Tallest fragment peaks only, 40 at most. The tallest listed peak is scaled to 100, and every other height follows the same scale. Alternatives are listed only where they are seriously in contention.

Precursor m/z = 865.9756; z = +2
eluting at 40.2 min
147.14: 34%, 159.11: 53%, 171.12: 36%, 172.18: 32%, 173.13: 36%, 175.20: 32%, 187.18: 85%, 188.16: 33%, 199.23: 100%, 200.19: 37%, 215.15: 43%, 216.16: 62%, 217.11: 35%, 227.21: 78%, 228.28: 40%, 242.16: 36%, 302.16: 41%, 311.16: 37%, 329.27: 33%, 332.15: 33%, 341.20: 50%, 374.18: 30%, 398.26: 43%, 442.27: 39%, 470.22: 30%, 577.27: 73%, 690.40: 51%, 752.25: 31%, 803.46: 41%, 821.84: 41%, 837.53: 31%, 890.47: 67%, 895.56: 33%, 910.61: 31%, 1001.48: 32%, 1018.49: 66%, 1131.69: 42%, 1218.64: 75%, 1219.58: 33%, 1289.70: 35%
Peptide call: IINTASIQSLICNNVK 0.99
Formula: C74H131N21O24S | Precursor error: -1.7 ppm | Explained intensity: 44% | Cleavages seen: 11 of 15 | Taxon: Mus musculus | Observed mass: 1729.937 Da | Residues the ladder does not order: C12-V15
Interpreted peaks:
199.23	a2
227.21	b2
1218.64	y11
577.27	y5
890.47	y8
1018.49	y9
690.40	y6
341.20	b3
1131.69	y10
803.46	y7
442.27	b4
1289.70	y12
147.14	y1
1219.58	y11 iso1

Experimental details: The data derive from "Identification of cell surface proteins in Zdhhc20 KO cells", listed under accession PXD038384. Organism(s): Mus musculus. Conditions of this sample: material: pancreatic cancer cells; genotype: wild type (parental); extract: cell surface biotinylation enrichment. The digesting enzyme was trypsin. Instrument: Orbitrap Fusion Lumos (fragmentation by HCD). Low-resolution MS/MS; allow 0.5 m/z on fragment masses.